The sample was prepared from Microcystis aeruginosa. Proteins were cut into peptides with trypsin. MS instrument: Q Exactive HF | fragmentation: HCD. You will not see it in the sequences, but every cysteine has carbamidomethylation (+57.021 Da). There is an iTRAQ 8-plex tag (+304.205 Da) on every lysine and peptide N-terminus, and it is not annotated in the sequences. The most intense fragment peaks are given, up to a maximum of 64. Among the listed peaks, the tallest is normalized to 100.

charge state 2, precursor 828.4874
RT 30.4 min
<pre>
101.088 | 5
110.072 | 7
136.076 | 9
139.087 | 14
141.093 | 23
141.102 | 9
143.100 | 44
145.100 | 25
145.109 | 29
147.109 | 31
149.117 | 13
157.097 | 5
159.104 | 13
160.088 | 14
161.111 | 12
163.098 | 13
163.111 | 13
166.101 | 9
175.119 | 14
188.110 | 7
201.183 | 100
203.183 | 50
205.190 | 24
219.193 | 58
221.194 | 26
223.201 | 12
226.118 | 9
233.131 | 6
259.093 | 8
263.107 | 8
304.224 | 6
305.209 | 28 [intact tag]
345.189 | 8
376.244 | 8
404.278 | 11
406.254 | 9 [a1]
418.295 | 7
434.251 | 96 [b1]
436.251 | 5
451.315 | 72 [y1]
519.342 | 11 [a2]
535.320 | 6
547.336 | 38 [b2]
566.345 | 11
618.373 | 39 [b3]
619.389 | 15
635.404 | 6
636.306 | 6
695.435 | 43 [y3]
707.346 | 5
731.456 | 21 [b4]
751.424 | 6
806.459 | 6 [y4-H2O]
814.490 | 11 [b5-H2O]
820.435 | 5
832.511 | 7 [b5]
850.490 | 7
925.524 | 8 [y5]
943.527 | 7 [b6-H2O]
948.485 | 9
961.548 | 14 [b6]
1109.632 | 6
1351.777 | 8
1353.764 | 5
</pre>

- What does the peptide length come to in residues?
  Residue count: 9.

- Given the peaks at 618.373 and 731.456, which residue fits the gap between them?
  The observed gap, 113.083, agrees with the residue mass of leucine or isoleucine (L/I), 113.084.

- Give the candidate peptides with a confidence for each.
  EIALTEPFK, 90%